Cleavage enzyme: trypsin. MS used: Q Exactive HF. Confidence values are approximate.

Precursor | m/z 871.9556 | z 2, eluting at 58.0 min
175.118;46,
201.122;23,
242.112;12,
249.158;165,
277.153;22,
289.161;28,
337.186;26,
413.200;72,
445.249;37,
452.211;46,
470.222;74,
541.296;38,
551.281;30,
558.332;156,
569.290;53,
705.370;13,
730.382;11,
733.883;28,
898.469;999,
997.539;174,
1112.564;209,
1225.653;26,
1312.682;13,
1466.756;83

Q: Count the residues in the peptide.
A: It contains 18 residues.

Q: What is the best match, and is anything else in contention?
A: YIGPSLDVPAGDIGVGGR
Reliability: 0.99

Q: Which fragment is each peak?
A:
  175.12 y1
  289.16 y3
  445.25 y5
  558.33 y6
  730.38 y8
  898.47 y10
  997.54 y11
  1112.56 y12
  1225.65 y13
  1312.68 y14
  705.37 y15++
  1466.76 y16
  733.88 y16++
  277.15 b2
  249.16 a2
  201.12 int(SL)
  242.11 int(GPS)
  413.20 int(PSLD)

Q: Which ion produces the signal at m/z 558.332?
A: That's y6 at m/z 558.332, in other words the last 6 residues (IGVGGR), charge 1+.

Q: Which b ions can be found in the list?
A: b2.

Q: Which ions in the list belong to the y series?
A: y1, y3, y5, y6, y8, y10, y11, y12, y13, y14, y15 and y16.